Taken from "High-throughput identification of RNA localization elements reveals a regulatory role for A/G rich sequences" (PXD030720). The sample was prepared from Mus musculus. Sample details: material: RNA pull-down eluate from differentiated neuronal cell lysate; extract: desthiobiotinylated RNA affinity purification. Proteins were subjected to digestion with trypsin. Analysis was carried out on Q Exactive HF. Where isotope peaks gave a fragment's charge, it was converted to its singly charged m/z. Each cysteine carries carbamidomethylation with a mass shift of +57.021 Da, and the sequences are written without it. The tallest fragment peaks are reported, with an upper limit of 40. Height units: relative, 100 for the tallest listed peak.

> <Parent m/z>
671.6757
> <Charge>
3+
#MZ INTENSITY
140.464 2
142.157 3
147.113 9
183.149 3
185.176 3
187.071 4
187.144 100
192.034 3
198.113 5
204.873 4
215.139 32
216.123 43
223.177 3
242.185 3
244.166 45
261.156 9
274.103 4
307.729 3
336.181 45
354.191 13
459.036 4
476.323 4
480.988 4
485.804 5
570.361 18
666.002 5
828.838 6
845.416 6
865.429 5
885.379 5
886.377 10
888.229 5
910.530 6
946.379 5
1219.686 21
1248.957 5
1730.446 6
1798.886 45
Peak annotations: y1 +K (147.11) | y2 +N (261.16) | y5 +PLV (570.36) | y8 +PKD (910.53) | y17 (1798.89) | b2 +TL (215.14) | a2 (187.14) | p-NH3^3 (666.00) | int(AD) (187.07) | int(ADS) (274.10)
Possible sequences:
  TLADSLDSANDPKDPLVNK, 0.90
Modified residues: none | Calculated mass: 2012.0062 Da | Backbone bonds with an ion: 5 of 18 | Protein: DIS3-like exonuclease 1 (Dis3l, Q8C0S1)